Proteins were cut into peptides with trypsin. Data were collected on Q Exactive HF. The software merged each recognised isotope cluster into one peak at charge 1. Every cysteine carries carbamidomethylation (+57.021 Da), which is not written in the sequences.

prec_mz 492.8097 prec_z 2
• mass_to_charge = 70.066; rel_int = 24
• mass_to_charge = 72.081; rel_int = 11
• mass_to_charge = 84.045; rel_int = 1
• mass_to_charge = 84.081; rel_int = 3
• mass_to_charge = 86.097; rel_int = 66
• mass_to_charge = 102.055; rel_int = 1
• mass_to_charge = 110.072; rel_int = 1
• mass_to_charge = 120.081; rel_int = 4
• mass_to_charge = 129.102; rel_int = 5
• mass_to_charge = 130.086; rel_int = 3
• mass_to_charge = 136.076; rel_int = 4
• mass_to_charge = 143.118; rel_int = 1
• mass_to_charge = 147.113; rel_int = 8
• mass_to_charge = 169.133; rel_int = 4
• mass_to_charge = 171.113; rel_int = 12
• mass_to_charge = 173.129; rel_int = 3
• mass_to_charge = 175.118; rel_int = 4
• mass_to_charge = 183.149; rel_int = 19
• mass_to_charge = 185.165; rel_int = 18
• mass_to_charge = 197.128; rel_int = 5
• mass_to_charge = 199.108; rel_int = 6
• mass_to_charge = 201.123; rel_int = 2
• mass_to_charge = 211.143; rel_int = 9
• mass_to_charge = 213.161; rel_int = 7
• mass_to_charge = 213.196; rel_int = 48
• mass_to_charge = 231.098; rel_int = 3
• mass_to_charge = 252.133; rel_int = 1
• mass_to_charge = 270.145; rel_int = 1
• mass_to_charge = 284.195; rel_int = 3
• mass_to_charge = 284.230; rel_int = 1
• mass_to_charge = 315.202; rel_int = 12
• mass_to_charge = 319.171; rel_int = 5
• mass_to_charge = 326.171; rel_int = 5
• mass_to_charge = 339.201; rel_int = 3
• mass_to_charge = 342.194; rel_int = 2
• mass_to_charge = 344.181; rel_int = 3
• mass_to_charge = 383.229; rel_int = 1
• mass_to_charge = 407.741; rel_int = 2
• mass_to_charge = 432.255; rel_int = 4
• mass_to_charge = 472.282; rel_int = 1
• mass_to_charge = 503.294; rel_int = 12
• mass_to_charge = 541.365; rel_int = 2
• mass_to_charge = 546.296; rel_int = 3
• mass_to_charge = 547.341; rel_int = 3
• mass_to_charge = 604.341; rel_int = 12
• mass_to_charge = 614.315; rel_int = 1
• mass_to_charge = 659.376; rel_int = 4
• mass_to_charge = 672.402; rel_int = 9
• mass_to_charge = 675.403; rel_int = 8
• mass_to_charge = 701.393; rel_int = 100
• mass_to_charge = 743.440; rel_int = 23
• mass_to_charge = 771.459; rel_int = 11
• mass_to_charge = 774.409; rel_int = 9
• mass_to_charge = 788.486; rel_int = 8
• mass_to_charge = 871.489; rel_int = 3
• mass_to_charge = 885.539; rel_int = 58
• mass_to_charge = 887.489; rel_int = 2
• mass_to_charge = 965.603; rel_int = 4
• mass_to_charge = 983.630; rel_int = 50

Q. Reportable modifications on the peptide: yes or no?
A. No modifications to list.

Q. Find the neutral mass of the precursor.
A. Neutral mass: 983.605 Da; formula: (m/z − 1.00728) × 2.

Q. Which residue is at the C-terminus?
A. Lysine, K.

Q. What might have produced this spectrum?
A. VPLQSLSIK
Match probability: 0.99

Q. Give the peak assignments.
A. 70.066 = P immonium, 72.081 = V immonium, 84.045 = Q-NH3 immonium, 84.081 = K-NH3 immonium, 86.097 = L/I immonium, 129.102 = y1-H2O, 130.086 = y1-NH3, 147.113 = y1, 169.133 = a2, 197.128 = b2, 339.201 = int(PLQ), 547.341 = y5, 675.403 = y6, 771.459 = y7-NH3, 788.486 = y7, 885.539 = y8

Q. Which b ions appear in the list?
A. b2.